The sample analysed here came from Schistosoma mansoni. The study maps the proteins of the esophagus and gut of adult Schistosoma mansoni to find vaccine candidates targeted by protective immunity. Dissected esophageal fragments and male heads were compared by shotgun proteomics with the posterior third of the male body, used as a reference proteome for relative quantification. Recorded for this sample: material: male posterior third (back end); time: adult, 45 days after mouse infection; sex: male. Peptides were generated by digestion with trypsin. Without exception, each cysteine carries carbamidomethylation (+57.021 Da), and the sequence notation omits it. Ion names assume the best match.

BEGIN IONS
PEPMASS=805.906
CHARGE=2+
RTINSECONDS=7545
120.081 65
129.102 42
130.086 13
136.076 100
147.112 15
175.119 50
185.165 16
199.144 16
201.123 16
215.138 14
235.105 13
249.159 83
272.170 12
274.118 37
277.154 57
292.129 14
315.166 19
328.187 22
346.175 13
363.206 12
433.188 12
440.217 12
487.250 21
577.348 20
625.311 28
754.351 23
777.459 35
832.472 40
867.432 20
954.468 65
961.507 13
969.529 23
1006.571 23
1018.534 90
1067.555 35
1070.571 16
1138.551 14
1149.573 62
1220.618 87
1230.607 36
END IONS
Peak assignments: 175.119 = y1 | 832.472 = y7 | 961.507 = y8 | 1018.534 = y9 | 1149.573 = y10 | 1220.618 = y11 | 235.105 = b2 | 292.129 = b3 | 274.118 = b3-H2O | 315.166 = internal SGVA | 120.081 = imm F
Putative peptide: FSGVAMGEACTIVLR
Reliability: 0.99
PTMs: only the fixed ones
Molecular formula: C69H115N19O21S2
Bonds covered: 8 of 14
Species: Schistosoma mansoni
Neutral mass: 1609.797 Da
Residues the ladder does not order: F1-S2, A9-L14